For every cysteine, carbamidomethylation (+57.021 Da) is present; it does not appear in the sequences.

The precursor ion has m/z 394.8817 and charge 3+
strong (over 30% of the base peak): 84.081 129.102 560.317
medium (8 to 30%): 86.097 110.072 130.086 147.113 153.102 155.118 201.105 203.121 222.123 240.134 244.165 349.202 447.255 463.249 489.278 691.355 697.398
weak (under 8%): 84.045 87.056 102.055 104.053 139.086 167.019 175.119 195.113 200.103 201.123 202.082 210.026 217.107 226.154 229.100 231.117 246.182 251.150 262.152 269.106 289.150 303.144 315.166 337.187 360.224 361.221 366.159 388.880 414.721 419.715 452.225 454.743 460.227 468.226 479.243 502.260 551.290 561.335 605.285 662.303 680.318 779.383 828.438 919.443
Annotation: y1 +K 147.113 | y2 +V 246.182 | y3 +N 360.224 | y4 +S 447.255 | y6 +HI 697.398 | y6(2+) 349.202 | y7 +M 828.438 | y7(2+) 414.721 | y8(2+) +P 463.249 | y1-H2O 129.102 | y1-NH3 130.086 | b2-H2O 240.134 | b3-H2O 337.187 | b4-H2O 468.226 | b5-H2O 605.285 | b5-H2O(2+) 303.144 | b8-H2O 919.443 | b8-H2O(2+) 460.227 | a1 102.055 | precursor-H2O(3+) 388.880 | int. ISN 315.166 | int. PMH 366.159 | int. HISN 452.225 | int. PMHI 479.243 | int. PMHISN 680.318 | imm. E-H2O 84.045 | imm. K-NH3 84.081 | imm. L/I 86.097 | imm. N 87.056 | imm. M 104.053 | imm. H 110.072
Top candidate: EKPMHISNVK
Assignment confidence: 99%
Modifications: none
Monoisotopic mass: 1181.6227 Da
Mass error: +0.5 ppm
Bonds covered: 7 of 9
Protein: Large ribosomal subunit protein uL24 (rplX, P56049)
Species: Helicobacter pylori
Observed mass: 1181.623 Da
Order not shown by the fragments: E1-K2, H5-I6

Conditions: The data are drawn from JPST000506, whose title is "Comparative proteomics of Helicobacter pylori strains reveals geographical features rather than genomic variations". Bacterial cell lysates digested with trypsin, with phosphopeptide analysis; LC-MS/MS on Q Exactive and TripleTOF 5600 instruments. The sample: organism: Helicobacter pylori. Cleaved with trypsin.